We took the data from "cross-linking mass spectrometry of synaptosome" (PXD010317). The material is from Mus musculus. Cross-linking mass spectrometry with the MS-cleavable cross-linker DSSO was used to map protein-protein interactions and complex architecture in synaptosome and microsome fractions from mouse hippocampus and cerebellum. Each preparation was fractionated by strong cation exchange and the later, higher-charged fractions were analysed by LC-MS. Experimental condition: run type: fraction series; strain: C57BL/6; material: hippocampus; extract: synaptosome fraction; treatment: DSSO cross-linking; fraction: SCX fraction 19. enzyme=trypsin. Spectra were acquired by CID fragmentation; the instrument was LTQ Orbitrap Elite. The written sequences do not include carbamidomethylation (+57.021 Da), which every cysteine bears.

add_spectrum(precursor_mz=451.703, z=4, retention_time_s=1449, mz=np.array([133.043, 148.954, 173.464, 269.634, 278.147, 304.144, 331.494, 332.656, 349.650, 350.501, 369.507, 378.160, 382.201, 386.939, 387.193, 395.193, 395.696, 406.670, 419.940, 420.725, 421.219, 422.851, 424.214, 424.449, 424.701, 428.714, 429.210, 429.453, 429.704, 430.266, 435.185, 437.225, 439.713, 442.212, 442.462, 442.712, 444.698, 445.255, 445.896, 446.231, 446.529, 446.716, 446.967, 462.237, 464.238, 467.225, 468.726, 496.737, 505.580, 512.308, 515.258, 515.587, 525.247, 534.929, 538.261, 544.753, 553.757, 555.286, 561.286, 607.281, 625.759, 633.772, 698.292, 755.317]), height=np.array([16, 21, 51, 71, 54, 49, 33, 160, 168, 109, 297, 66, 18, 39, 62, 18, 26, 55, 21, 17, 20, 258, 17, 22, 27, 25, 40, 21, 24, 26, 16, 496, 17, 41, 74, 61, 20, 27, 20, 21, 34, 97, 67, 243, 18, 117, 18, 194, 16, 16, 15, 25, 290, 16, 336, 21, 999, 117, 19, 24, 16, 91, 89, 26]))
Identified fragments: 382.201 [y6^2] | 439.713 [y7^2] | 496.737 [y9^2] | 331.494 [y9^3] | 525.247 [y10^2] | 350.501 [y10^3] | 553.757 [y11^2] | 369.507 [y11^3] | 633.772 [y12^2] | 422.851 [y12^3] | 446.529 [y13^3] | 467.225 [b4] | 538.261 [b5] | 269.634 [b5^2] | 698.292 [b6] | 349.650 [b6^2] | 755.317 [b7] | 378.160 [b7^2] | 406.670 [b8^2] | 435.185 [b9^2] | 544.753 [y11-18^2] | 133.043 [C(cam) immonium]
Top candidate: (+42.01)-SHTVACGGGGDHSHQVR (prob. 0.99)
Mods: acetylation on the N-terminus; Monoisotopic mass: 1802.7867 Da; Bond coverage: 8 of 16; Protein: Protein kinase C iota type (Prkci, Q62074); Precursor neutral mass: 1802.783 Da